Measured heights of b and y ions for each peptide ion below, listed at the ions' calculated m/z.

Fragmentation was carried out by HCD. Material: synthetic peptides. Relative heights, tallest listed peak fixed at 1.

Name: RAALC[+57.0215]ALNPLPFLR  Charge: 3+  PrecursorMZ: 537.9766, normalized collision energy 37
175.119; 0.138 = y1
206.637; 0.009 = b4^2
218.139; 0.007 = y3^2
266.666; 0.061 = y4^2
286.652; 0.089 = b5^2
288.203; 0.029 = y2
299.183; 0.043 = b3
322.171; 0.047 = b6^2
323.208; 0.004 = y5^2
371.734; 0.019 = y6^2
378.713; 0.012 = b7^2
412.267; 0.141 = b4
435.271; 0.049 = y3
435.734; 0.010 = b8^2
484.261; 0.034 = b9^2
532.324; 1.000 = y4
572.297; 0.268 = b5
589.329; 0.007 = b11^2
643.334; 0.761 = b6
728.411; 0.182 = y13^2
742.461; 0.698 = y6
756.419; 0.235 = b7
856.504; 0.196 = y7
870.461; 0.325 = b8
969.588; 0.016 = y8
1040.625; 0.004 = y9
1080.598; 0.003 = b10

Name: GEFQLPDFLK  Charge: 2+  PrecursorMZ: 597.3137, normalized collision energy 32
147.113; 0.082 = y1
187.071; 0.285 = b2
260.197; 0.065 = y2
310.176; 0.039 = y5^2
334.140; 0.102 = b3
366.718; 0.004 = y6^2
407.265; 0.162 = y3
430.747; 0.004 = y7^2
462.198; 0.039 = b4
504.282; 0.024 = y8^2
522.292; 0.058 = y4
575.282; 0.030 = b5
619.345; 1.000 = y5
732.429; 0.551 = y6
860.488; 0.130 = y7
934.430; 0.005 = b8
1007.556; 0.129 = y8
1047.515; 0.002 = b9

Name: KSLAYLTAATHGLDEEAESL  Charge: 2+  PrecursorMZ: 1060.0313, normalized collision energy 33
110.071; 0.273 = imm H
132.102; 0.194 = y1
216.134; 0.398 = b2
219.134; 0.623 = y2
329.218; 0.352 = b3
400.255; 0.746 = b4
419.214; 0.080 = y4
563.319; 0.884 = b5
579.319; 0.130 = b11^2
607.830; 0.632 = b12^2
664.372; 0.234 = b13^2
676.403; 0.627 = b6
721.886; 0.753 = b14^2
777.451; 0.268 = b7
786.407; 0.672 = b15^2
848.488; 0.277 = b8
850.928; 1.000 = b16^2
886.447; 0.574 = b17^2
919.525; 0.231 = b9
950.968; 0.374 = b18^2
962.431; 0.079 = y9
994.484; 0.132 = b19^2
1020.572; 0.220 = b10
1099.490; 0.380 = y10
1157.631; 0.186 = b11
1200.538; 0.156 = y11
1214.653; 0.088 = b12
1271.575; 0.154 = y12
1327.737; 0.115 = b13
1342.612; 0.099 = y13
1442.764; 0.060 = b14
1443.660; 0.209 = y14

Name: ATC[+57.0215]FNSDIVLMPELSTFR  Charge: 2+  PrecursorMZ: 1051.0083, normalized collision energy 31
173.092; 0.020 = b2
175.119; 0.058 = y1
322.187; 0.018 = y2
333.123; 0.090 = b3
423.235; 0.031 = y3
480.191; 0.026 = b4
510.267; 0.075 = y4
594.234; 0.037 = b5
623.351; 0.123 = y5
681.266; 0.021 = b6
752.394; 0.016 = y6
796.293; 0.047 = b7
849.446; 1.000 = y7
909.377; 0.045 = b8
980.487; 0.482 = y8
1008.445; 0.029 = b9
1093.571; 0.537 = y9
1121.530; 0.015 = b10
1192.639; 0.506 = y10
1305.724; 0.167 = y11
1420.750; 0.137 = y12
1507.782; 0.156 = y13
1621.825; 0.106 = y14

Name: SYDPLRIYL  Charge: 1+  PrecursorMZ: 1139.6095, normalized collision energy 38
251.103; 0.034 = b2
366.130; 0.092 = b3
463.182; 0.044 = b4
564.350; 0.048 = y4
732.367; 0.036 = b6
774.487; 1.000 = y6

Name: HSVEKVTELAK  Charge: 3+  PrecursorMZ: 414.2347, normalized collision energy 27
147.113; 0.257 = y1
218.150; 0.173 = y2
225.098; 0.276 = b2
281.166; 0.038 = y5^2
291.156; 0.045 = b5^2
324.167; 0.163 = b3
330.700; 0.079 = y6^2
331.234; 0.180 = y3
340.690; 0.301 = b6^2
391.214; 0.054 = b7^2
394.747; 0.066 = y7^2
453.209; 0.422 = b4
455.735; 0.080 = b8^2
459.269; 0.030 = y8^2
460.277; 0.189 = y4
508.803; 0.047 = y9^2
512.277; 0.072 = b9^2
547.796; 0.077 = b10^2
552.319; 0.248 = y10^2
561.324; 1.000 = y5
581.304; 0.308 = b5
660.393; 0.330 = y6
680.373; 0.034 = b6
788.488; 0.051 = y7
917.530; 0.032 = y8

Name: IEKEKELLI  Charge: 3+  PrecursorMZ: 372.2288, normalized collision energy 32
132.102; 1.000 = y1
243.134; 0.329 = b2
245.186; 0.083 = y2
371.229; 0.190 = b3
379.208; 0.030 = b6^2
435.750; 0.083 = b7^2
500.271; 0.192 = b4
628.366; 0.365 = b5
757.409; 0.466 = b6
870.493; 0.420 = b7

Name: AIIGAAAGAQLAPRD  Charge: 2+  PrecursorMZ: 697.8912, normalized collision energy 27
134.045; 0.161 = y1
185.128; 0.387 = b2
290.146; 0.211 = y2
298.213; 0.144 = b3
355.234; 0.183 = b4
387.199; 0.935 = y3
426.271; 0.211 = b5
458.236; 0.388 = y4
497.308; 0.261 = b6
568.345; 0.150 = b7
571.320; 0.241 = y5
605.831; 0.175 = y13^2
662.373; 0.235 = y14^2
699.378; 0.214 = y6
770.416; 0.155 = y7
824.462; 0.121 = b10
827.437; 1.000 = y8
898.474; 0.838 = y9
937.547; 0.201 = b11
969.511; 0.642 = y10
1097.570; 0.536 = y12

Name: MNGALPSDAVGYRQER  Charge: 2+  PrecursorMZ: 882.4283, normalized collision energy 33
175.119; 0.260 = y1
246.091; 0.085 = b2
303.112; 0.178 = b3
304.162; 0.025 = y2
374.149; 0.343 = b4
432.220; 0.052 = y3
487.233; 0.078 = b5
489.759; 1.000 = y8^2
639.315; 0.368 = y11^2
695.857; 0.081 = y12^2
731.376; 0.042 = y13^2
751.385; 0.040 = y5
759.887; 0.142 = y14^2
786.345; 0.090 = b8
808.406; 0.078 = y6
816.908; 0.073 = y15^2
978.512; 0.391 = y8
1277.623; 0.222 = y11
1332.636; 0.037 = b13
1390.707; 0.027 = y12
1518.766; 0.024 = y14
1589.738; 0.073 = b15

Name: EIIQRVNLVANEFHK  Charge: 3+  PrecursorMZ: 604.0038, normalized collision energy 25
147.113; 0.050 = y1
243.134; 0.198 = b2
284.172; 0.040 = y2
320.692; 0.007 = b5^2
337.666; 0.023 = y5^2
356.218; 0.013 = b3
370.227; 0.035 = b6^2
373.185; 0.097 = y6^2
422.719; 0.112 = y7^2
427.248; 0.081 = b7^2
431.240; 0.056 = y3
479.261; 0.038 = y8^2
483.790; 0.159 = b8^2
533.324; 0.028 = b9^2
536.283; 0.023 = y9^2
560.283; 0.043 = y4
568.843; 0.008 = b10^2
585.817; 0.008 = y10^2
663.867; 0.149 = y11^2
674.326; 0.206 = y5
690.386; 0.016 = b12^2
727.897; 0.388 = y12^2
739.446; 0.017 = b6
745.363; 0.754 = y6
784.439; 1.000 = y13^2
832.449; 0.028 = b14^2
840.981; 0.018 = y14^2
844.431; 0.224 = y7
853.489; 0.070 = b7
957.515; 0.050 = y8
966.573; 0.104 = b8
1065.641; 0.014 = b9
1071.558; 0.048 = y9
1170.627; 0.009 = y10